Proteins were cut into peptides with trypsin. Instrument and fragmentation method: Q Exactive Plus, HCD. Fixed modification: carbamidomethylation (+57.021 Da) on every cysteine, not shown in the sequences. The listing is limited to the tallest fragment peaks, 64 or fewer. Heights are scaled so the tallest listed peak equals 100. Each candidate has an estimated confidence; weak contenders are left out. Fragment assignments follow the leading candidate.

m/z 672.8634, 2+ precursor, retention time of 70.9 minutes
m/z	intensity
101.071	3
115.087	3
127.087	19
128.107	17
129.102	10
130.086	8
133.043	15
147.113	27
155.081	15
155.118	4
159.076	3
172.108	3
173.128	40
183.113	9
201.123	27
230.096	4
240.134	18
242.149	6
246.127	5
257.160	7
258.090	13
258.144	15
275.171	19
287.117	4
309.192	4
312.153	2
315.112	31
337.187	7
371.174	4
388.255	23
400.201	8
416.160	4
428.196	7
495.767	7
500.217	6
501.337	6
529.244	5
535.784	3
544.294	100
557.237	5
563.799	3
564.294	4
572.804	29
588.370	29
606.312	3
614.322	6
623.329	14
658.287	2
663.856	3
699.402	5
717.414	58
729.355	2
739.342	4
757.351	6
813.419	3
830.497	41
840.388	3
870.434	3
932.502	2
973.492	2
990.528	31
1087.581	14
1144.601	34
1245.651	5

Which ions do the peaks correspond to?
m/z 147.11: y1 +K
m/z 275.17: y2 +Q
m/z 388.26: y3 +L
m/z 501.34: y4 +I
m/z 588.37: y5 +S
m/z 717.41: y6 +E
m/z 830.50: y7 +I
m/z 990.53: y8 +C
m/z 495.77: y8²⁺
m/z 1087.58: y9 +P
m/z 544.29: y9²⁺
m/z 1144.60: y10 +G
m/z 572.80: y10²⁺
m/z 1245.65: y11 +T
m/z 623.33: y11²⁺
m/z 201.12: b2 +VT
m/z 258.14: b3 +G
m/z 757.35: b7
m/z 129.10: y1-H2O
m/z 130.09: y1-NH3
m/z 257.16: y2-H2O
m/z 699.40: y6-H2O
m/z 973.49: y8-NH3
m/z 535.78: y9-NH3²⁺
m/z 563.80: y10-H2O²⁺
m/z 564.29: y10-NH3²⁺
m/z 614.32: y11-H2O²⁺
m/z 183.11: b2-H2O
m/z 240.13: b3-H2O
m/z 337.19: b4-H2O
m/z 739.34: b7-H2O
m/z 173.13: a2
m/z 729.36: a7
m/z 663.86: p-H2O²⁺
m/z 127.09: int(GP-CO)
m/z 155.08: int(GP)
m/z 159.08: int(TG)
m/z 230.10: int(PC-CO)
m/z 242.15: int(LQ)
m/z 258.09: int(PC)
m/z 315.11: int(GPC)
m/z 371.17: int(PCI)
m/z 416.16: int(TGPC)
m/z 428.20: int(GPCI)
m/z 500.22: int(PCIE)
m/z 101.07: imm(Q)
m/z 133.04: imm(C(cam))

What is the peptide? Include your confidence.
VTGPCIESILQK - near certain

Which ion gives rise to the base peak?
At m/z 544.294: y9²⁺, corresponding to the last 9 residues (PCIESILQK), charge 2+.

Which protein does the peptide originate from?
Wos2 protein (GL50803_0010429, A8BM82, Giardia intestinalis), residues 66 to 77.